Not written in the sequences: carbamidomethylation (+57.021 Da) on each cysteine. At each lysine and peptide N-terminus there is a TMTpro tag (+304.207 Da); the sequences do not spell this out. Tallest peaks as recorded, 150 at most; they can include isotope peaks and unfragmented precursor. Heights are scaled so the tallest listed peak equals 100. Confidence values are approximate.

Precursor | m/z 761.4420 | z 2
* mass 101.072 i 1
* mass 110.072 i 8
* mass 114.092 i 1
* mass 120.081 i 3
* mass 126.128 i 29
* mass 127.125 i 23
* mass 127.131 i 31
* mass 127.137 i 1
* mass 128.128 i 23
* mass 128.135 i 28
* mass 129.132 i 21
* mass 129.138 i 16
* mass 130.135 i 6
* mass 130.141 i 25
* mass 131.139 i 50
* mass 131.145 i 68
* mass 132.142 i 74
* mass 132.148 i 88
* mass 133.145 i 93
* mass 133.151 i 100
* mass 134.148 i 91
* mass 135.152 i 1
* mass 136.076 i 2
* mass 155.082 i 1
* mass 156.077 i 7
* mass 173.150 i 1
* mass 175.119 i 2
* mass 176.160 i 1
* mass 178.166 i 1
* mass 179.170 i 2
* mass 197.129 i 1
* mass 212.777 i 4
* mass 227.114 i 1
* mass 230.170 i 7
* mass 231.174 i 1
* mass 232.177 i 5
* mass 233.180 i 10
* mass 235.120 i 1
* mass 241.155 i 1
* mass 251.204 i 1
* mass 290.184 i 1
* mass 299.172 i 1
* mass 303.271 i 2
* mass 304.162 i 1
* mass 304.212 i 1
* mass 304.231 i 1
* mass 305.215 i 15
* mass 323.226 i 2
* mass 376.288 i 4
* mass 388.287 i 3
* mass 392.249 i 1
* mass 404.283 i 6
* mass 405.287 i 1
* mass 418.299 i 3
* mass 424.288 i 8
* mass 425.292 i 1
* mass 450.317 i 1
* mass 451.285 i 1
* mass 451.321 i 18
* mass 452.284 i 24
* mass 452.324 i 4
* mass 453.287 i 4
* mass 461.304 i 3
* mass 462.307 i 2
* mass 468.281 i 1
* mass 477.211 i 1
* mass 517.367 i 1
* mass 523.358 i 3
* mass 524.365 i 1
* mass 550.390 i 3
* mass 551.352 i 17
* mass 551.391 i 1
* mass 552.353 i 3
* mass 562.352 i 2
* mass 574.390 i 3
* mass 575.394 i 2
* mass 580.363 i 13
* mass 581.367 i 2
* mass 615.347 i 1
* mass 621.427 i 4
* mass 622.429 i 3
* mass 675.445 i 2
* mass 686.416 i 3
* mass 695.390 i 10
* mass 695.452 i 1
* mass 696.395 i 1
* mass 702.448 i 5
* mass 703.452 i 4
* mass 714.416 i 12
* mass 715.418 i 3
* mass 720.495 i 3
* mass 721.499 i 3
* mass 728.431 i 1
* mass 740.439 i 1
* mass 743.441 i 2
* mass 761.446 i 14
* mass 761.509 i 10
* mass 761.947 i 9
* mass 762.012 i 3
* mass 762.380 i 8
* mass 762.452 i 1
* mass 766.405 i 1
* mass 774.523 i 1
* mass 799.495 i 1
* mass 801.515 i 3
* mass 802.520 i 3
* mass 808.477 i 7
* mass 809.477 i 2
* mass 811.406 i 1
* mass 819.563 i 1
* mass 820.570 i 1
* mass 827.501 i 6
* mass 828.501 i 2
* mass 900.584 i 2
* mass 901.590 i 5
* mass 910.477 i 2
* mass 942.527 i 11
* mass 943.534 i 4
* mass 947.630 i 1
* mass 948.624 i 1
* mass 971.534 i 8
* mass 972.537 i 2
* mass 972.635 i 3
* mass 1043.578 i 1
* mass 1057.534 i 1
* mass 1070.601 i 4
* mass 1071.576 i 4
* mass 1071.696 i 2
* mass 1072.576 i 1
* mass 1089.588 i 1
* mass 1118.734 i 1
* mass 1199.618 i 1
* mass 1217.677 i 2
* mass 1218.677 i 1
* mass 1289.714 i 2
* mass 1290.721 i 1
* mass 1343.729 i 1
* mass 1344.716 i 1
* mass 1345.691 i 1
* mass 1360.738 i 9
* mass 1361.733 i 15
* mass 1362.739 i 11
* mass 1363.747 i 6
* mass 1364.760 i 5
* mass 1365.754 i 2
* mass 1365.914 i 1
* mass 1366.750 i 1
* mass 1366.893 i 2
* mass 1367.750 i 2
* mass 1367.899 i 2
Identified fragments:
451.321	y1 +K
580.363	y2 +E
695.390	y3 +D
808.477	y4 +L
971.534	y5 +Y
1070.601	y6 +V
452.284	b1 +F
551.352	b2 +V
714.416	b3 +Y
827.501	b4 +L
942.527	b5 +D
1071.576	b6 +E
562.352	y2-H2O
424.288	a1
523.358	a2
686.416	a3
1043.578	a6
761.446	precursor^2
120.081	Imm-F
136.076	Imm-Y
305.215	whole tag
126.128	reporter
127.125	reporter
127.131	reporter
127.137	reporter
128.128	reporter
128.135	reporter
129.132	reporter
129.138	reporter
130.135	reporter
130.141	reporter
131.139	reporter
131.145	reporter
132.142	reporter
132.148	reporter
133.145	reporter
133.151	reporter
134.148	reporter
135.152	reporter
425.292	a1 M+1
452.324	y1 M+1
453.287	b1 M+1
524.365	a2 M+1
552.353	b2 M+1
581.367	y2 M+1
696.395	y3 M+1
715.418	b3 M+1
761.947	precursor^2 M+1
762.452	precursor^2 M+2
809.477	y4 M+1
828.501	b4 M+1
943.534	b5 M+1
972.537	y5 M+1
1072.576	b6 M+1
Peptide matches:
#1 FVYLDEK 90%
Modified residues: only the fixed ones | Molecular formula: C60[13C]14H114N10[15N]4O19 | Monoisotopic mass: 1520.8736 Da | Precursor mass error: -2.7 ppm | Backbone bonds with an ion: 6 of 6 | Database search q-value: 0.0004 | Source protein: T-cell leukemia/lymphoma protein 1A (TCL1A, P56279) | Residues: 24-30 | Species: Homo sapiens | Residues the ladder does not order: none
Looks chimeric with: VGLQVVAVK/2 at m/z 761.01, with b2 461.304, y2 550.390, b3 574.390, y3 621.427, b4 702.448, y4 720.495, b5 801.515, y5 819.563, b6 900.584

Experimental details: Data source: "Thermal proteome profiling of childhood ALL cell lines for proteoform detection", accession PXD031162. Sampled organism(s): Homo sapiens. Thermal proteome profiling of 20 childhood B cell precursor acute lymphoblastic leukemia cell lines was used to detect functional proteoform groups from peptide melting curves and to link proteoform thermal stability to drug sensitivity. Each TMTpro 16-plex set combines eight heating temperatures (41–63 °C) of two cell lines and was deeply fractionated by HiRIEF before LC-MS/MS. Sample details: material: cells; health: childhood B cell precursor acute lymphoblastic leukemia; extract: soluble protein after heat treatment; fraction: 55. Peptides were generated by digestion with trypsin. Acquisition: HCD on Q Exactive HF.